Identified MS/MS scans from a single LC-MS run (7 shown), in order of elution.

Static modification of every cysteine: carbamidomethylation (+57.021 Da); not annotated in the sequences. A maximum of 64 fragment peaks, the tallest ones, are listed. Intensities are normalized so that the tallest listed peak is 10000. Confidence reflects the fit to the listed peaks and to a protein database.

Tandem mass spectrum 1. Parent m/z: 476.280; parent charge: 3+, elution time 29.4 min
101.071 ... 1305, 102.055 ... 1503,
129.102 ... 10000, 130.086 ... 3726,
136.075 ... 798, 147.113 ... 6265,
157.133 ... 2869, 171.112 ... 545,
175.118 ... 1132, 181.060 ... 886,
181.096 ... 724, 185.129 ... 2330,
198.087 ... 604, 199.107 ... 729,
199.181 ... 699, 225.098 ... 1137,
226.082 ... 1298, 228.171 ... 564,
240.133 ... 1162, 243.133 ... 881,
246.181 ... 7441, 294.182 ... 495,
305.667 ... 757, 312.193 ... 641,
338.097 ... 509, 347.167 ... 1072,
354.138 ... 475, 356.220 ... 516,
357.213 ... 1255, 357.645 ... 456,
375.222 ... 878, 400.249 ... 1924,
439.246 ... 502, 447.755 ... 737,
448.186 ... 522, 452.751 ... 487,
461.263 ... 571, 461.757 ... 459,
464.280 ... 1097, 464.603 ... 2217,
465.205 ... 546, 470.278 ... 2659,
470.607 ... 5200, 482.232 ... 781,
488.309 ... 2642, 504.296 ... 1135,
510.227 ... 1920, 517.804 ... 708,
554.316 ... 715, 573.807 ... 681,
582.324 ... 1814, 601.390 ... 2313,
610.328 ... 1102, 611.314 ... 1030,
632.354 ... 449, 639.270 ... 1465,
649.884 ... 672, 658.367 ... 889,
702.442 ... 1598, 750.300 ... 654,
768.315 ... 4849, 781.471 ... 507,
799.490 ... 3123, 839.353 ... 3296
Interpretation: QNEKKPTLIEVK
Est. probability: 0.99
Taxon: Bacillus atrophaeus | Neutral mass: 1425.818 Da
Peak identities: 129.102 (y1-H2O) | 246.181 (y2) | 147.113 (y1) | 470.607 (precursor-NH3+++) | 130.086 (y1-NH3) | 799.490 (y7) | 470.278 (precursor-H2O+++) | 488.309 (y4) | 601.390 (y5) | 400.249 (y7++) | 582.324 (b10-H2O++) | 702.442 (y6) | 102.055 (imm E) | 101.071 (a1) | 226.082 (b2-NH3) | 357.213 (y3-H2O) | 225.098 (b2-H2O) | 610.328 (b5-H2O) | 611.314 (b5-NH3) | 243.133 (IE internal) | 375.222 (y3) | 482.232 (b4-H2O) | 305.667 (b5-H2O++) | 199.107 (PT internal) | 181.096 (PT-H2O internal) | 554.316 (PTLIE internal) | 517.804 (b9-H2O++) | 649.884 (y11++) | 312.193 (PTL internal) | 461.263 (b8-H2O++) | 228.171 (y2-H2O) | 171.112 (PT-CO internal) | 356.220 (LIE internal) | 294.182 (PTL-H2O internal) | 354.138 (b3-H2O) | 461.757 (b8-NH3++) | 632.354 (b11-NH3++)
Probable second peptide in the scan: LAEEYGDR, 2+, precursor 476.72. Ions: 175.118 (y1) | 185.129 (b2) | 347.167 (y3) | 510.227 (y4) | 639.270 (y5) | 768.315 (y6) | 839.353 (y7)

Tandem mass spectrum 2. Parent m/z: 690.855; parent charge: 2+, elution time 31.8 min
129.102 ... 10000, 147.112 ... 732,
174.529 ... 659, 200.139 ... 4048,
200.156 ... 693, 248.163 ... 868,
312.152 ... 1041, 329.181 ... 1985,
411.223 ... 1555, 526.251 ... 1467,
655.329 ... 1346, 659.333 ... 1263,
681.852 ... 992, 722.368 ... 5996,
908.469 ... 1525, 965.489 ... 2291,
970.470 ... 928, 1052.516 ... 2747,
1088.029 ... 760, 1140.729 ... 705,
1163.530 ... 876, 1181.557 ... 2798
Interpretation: AKESGSVPVDYTK
Est. probability: 0.99
Taxon: Bacillus atrophaeus | Neutral mass: 1379.695 Da
Peak identities: 129.102 (y1-H2O) | 722.368 (y6) | 200.139 (b2) | 1181.557 (y11) | 1052.516 (y10) | 965.489 (y9) | 329.181 (b3) | 411.223 (y3) | 908.469 (y8) | 526.251 (y4) | 655.329 (y12++) | 659.333 (b7) | 312.152 (b3-NH3) | 681.852 (precursor-H2O++) | 970.470 (b10) | 248.163 (y2) | 147.112 (y1)

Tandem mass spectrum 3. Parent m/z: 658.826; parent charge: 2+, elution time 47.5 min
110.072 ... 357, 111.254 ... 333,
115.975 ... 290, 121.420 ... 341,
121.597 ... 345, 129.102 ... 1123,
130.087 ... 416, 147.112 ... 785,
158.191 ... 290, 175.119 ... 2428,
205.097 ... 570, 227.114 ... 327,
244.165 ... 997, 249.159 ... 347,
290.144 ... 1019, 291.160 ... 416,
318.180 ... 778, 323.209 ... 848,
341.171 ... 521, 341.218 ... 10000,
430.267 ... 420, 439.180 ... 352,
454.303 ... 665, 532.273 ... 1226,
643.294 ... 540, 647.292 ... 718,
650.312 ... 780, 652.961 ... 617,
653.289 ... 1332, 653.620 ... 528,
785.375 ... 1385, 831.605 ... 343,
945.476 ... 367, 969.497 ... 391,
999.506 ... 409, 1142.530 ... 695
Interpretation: RDEAVVDIEDR
Est. probability: 0.90
Taxon: Bacillus atrophaeus | Neutral mass: 1315.637 Da
Peak identities: 175.119 (y1) | 785.375 (b7) | 532.273 (y4) | 290.144 (y2) | 650.312 (precursor-NH3++) | 647.292 (y5) | 1142.530 (b10)

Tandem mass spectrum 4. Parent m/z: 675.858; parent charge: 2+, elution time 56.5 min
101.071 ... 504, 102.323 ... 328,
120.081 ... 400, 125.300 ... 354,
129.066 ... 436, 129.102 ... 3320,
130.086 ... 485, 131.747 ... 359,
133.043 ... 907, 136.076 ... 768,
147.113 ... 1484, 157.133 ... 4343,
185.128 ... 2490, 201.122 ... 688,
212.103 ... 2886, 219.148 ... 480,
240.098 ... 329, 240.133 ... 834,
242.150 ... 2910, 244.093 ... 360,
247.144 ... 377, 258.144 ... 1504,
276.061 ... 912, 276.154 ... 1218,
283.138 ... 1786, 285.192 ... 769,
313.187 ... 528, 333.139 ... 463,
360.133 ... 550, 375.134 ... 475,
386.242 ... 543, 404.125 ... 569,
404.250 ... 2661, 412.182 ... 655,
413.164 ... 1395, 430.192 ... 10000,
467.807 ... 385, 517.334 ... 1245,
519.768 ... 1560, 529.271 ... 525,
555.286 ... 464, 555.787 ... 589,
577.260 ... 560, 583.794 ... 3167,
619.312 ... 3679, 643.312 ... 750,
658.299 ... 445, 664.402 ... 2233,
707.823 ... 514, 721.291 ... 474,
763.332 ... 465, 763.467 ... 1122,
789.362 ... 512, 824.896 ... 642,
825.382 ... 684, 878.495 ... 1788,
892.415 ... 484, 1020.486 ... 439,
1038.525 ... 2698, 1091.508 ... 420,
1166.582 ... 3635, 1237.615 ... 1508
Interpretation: IAGACDVFIKEK
Est. probability: 0.99
Taxon: Bacillus atrophaeus | Neutral mass: 1349.701 Da
Peak identities: 157.133 (a2) | 619.312 (y11++) | 1166.582 (y10) | 129.102 (y1-H2O) | 583.794 (y10++) | 242.150 (b3) | 1038.525 (y8) | 404.250 (y3) | 185.128 (b2) | 664.402 (y5) | 878.495 (y7) | 519.768 (y8++) | 1237.615 (y11) | 258.144 (y2-H2O) | 147.113 (y1) | 517.334 (y4) | 276.154 (y2) | 763.467 (y6) | 133.043 (imm C(cam)) | 285.192 (a4) | 555.787 (y9++ isotope) | 404.125 (GACD internal) | 360.133 (AGAC internal) | 386.242 (y3-H2O) | 313.187 (b4) | 529.271 (b10-H2O++) | 101.071 (AG-CO internal) | 130.086 (y1-NH3) | 219.148 (VF-CO internal) | 375.134 (CDV internal) | 555.286 (y9++) | 129.066 (AG internal) | 120.081 (imm F) | 247.144 (VF internal)

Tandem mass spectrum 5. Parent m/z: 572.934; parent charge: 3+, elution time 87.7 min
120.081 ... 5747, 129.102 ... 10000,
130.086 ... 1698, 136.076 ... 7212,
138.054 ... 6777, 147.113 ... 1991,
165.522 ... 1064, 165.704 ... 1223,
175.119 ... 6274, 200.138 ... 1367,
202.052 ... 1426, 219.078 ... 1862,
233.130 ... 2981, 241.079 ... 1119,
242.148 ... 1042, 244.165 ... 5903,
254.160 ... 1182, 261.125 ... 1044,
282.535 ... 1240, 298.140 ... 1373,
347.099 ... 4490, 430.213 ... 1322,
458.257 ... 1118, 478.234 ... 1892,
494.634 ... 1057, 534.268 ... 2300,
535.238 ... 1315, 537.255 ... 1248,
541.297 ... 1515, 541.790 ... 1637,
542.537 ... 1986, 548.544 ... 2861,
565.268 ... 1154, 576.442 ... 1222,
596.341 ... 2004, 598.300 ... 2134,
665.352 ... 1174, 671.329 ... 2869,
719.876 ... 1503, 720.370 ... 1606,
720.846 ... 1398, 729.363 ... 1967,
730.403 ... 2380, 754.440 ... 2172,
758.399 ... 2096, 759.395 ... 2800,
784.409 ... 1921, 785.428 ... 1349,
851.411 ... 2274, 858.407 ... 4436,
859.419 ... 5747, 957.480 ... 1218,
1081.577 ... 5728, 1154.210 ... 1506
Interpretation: AM[Oxidation]CDAAPSIIHLMDR
Est. probability: 0.90
Taxon: Bacillus atrophaeus | Neutral mass: 1715.780 Da
Peak identities: 175.119 (y1) | 1081.577 (y9) | 671.329 (y5) | 534.268 (y4) | 784.409 (y6) | 219.078 (b2) | 541.297 (y9++)

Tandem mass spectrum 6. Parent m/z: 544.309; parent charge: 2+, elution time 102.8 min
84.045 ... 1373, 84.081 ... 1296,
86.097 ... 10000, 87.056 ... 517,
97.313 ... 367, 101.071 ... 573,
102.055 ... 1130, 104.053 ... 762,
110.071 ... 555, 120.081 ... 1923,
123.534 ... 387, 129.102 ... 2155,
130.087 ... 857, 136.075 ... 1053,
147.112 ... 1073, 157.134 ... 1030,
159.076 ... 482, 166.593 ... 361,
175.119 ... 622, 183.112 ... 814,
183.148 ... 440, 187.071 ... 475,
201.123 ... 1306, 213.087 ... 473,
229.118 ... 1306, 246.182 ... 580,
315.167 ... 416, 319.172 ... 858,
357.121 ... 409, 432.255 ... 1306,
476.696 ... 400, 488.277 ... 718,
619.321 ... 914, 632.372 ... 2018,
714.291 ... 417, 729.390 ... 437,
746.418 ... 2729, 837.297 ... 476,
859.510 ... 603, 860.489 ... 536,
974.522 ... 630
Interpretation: LDINSLIGSR
Est. probability: 0.99
Taxon: Bacillus atrophaeus | Neutral mass: 1086.603 Da
Peak identities: 86.097 (imm L/I) | 746.418 (y7) | 632.372 (y6) | 201.123 (a2) | 229.118 (b2) | 432.255 (y4) | 319.172 (y3) | 974.522 (y9) | 175.119 (y1) | 859.510 (y8) | 87.056 (imm N) | 729.390 (y7-NH3) | 315.167 (INS internal)

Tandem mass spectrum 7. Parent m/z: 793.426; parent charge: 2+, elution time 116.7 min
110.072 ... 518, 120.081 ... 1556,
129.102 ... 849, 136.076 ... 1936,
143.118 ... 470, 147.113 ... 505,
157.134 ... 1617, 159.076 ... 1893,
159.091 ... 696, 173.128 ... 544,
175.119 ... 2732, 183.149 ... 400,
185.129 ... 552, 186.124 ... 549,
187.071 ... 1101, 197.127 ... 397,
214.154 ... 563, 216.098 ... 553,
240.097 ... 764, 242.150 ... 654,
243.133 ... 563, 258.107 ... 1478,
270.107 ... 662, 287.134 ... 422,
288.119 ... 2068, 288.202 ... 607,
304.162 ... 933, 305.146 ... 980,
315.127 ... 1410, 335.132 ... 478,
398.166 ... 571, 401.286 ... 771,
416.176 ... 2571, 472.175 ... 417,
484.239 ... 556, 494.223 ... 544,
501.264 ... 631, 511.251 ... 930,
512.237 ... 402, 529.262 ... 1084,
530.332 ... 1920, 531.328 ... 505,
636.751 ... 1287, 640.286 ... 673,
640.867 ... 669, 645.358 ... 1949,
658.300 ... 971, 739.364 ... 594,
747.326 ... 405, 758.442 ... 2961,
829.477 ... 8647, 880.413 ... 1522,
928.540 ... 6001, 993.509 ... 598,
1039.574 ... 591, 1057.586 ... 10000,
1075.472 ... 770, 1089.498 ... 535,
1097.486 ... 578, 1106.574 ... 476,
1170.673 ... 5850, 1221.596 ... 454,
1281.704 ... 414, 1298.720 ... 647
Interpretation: TGEQLEVALDELIR
Est. probability: 0.99
Taxon: Bacillus atrophaeus | Neutral mass: 1584.837 Da
Peak identities: 1057.586 (y9) | 829.477 (y7) | 928.540 (y8) | 1170.673 (y10) | 758.442 (y6) | 175.119 (y1) | 416.176 (b4) | 288.119 (b3) | 645.358 (y5) | 530.332 (y4) | 159.076 (b2) | 157.134 (AL-CO internal) | 258.107 (EQ internal) | 315.127 (GEQ internal) | 187.071 (GE internal) | 529.262 (b5) | 658.300 (b6) | 511.251 (b5-H2O) | 401.286 (y3) | 240.097 (EQ-H2O internal) | 640.286 (b6-H2O) | 640.867 (y11-H2O++) | 270.107 (b3-H2O) | 242.150 (QL internal) | 1298.720 (y11) | 501.264 (a5) | 288.202 (y2) | 739.364 (b7-H2O) | 1039.574 (y9-H2O) | 398.166 (b4-H2O) | 214.154 (QL-CO internal) | 243.133 (LE internal) | 185.129 (AL internal) | 1281.704 (y11-NH3) | 512.237 (b5-NH3)

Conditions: The sample was sourced from Bacillus atrophaeus ATCC 9372. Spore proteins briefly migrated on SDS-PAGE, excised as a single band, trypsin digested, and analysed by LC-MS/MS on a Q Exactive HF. The sample: strain: ATCC 9372; material: spores; extract: SDS-PAGE single band, trypsin digest. enzyme=trypsin. The measurements were made on Q Exactive HF.